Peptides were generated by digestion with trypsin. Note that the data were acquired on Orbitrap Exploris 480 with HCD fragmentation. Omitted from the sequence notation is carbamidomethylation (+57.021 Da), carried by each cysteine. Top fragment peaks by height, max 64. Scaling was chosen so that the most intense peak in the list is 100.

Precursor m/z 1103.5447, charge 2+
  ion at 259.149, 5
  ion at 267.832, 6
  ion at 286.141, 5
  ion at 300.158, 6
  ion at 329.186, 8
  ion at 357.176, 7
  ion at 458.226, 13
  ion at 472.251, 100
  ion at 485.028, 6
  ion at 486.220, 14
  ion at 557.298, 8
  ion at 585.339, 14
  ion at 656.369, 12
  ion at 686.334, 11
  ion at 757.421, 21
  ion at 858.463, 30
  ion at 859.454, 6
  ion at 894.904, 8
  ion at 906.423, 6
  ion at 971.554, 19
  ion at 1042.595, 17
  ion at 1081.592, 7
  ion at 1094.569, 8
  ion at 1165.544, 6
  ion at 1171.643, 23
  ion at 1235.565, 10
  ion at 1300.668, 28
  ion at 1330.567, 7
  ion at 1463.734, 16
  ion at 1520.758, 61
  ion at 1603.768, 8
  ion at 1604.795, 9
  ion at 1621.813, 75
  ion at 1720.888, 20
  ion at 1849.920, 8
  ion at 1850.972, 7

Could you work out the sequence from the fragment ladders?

The precursor at m/z 1103.5447, charge 2+, has a neutral mass of 2205.075 Da.

Take water plus a proton (19.018) as the start and read the y series from the C-terminus:
y(n) 472.251: +453.233 = a gap, left open
y(n) 585.339: +113.088 = L/I
y(n) 656.369: +71.030 = A
y(n) 757.421: +101.052 = T
y(n) 858.463: +101.042 = T
y(n) 971.554: +113.091 = L/I
y(n) 1042.595: +71.041 = A
y(n) 1171.643: +129.048 = E
y(n) 1300.668: +129.025 = E
y(n) 1463.734: +163.066 = Y
y(n) 1520.758: +57.024 = G
y(n) 1621.813: +101.055 = T
y(n) 1720.888: +99.075 = V
y(n) 1849.920: +129.032 = E
Final y -> MH+: 356.16 = a gap, left open

From the N-terminus, the b series, with one proton (1.007) as its origin:
b(n) 357.176: +356.169 = a gap, left open
b(n) 486.220: +129.044 = E
b(n) 686.334: +200.114 = a gap that fits L/I + S, or T + V (order open)
b(n) 906.423: +220.089 = a gap that fits G + Y (order open)
b(n) 1235.565: +329.142 = a gap, left open

Result: (356.169 Da)EVTGYEEALTTAL(453.233 Da), incomplete where a mass is shown. L = Leu or Ile.

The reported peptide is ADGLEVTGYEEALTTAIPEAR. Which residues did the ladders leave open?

356.169 = ADGL (calculated 356.170)
453.233 = PEAR (calculated 453.234)
Peptide mass: 2205.080 Da (calculated).

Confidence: 99%
Explained peaks: 472.251: y4, 1621.813: y15, 1520.758: y14, 858.463: y8, 1300.668: y12, 1171.643: y11, 757.421: y7, 1720.888: y16, 971.554: y9, 1042.595: y10, 1463.734: y13, 585.339: y5, 486.220: b5, 458.226: a5, 656.369: y6, 686.334: b7, 1235.565: b12, 1604.795: y15-NH3, 1603.768: b16-H2O, 1849.920: y17, 357.176: b4, 906.423: b9, 300.158: int. GLE, 286.141: int. DGL